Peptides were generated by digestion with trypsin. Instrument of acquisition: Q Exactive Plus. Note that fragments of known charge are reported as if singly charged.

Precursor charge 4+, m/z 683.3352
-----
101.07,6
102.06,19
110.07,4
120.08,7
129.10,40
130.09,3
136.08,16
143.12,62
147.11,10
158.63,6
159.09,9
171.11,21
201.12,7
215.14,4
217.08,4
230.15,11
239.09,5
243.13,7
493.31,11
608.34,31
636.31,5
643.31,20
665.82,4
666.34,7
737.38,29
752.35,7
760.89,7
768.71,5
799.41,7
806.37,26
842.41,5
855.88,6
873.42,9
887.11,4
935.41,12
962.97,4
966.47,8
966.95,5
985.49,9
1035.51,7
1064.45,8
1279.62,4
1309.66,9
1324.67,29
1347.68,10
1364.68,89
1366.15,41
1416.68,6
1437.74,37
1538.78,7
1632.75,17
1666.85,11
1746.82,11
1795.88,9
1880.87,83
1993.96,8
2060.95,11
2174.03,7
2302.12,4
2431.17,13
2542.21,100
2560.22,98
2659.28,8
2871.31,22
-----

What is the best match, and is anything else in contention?
AVEEKIEWLESHQDADIEDFKAK, 99%

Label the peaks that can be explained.
147.11 → y_1
493.31 → y_4
608.34 → y_5
737.38 → y_6
1279.62 → y_11
1416.68 → y_12
752.35 → y_13++
1632.75 → y_14
873.42 → y_15++
966.47 → y_16++
2060.95 → y_17
2174.03 → y_18
2302.12 → y_19
2431.17 → y_20
2560.22 → y_21
2659.28 → y_22
887.11 → y_22+++
171.11 → b_2
799.41 → b_7
985.49 → b_8
1880.87 → b_16
1993.96 → b_17
129.10 → y_1-H2O
130.09 → y_1-NH3
201.12 → y_2-NH3
2542.21 → y_21-H2O
143.12 → a_2
215.14 → internal IE-CO
217.08 → internal ES
243.13 → internal IE
101.07 → immonium Q
102.06 → immonium E
110.07 → immonium H
120.08 → immonium F
159.09 → immonium W

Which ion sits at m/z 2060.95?
Identity of m/z 2060.95: y_17 - the last 17 residues (EWLESHQDADIEDFKAK), charge 1+.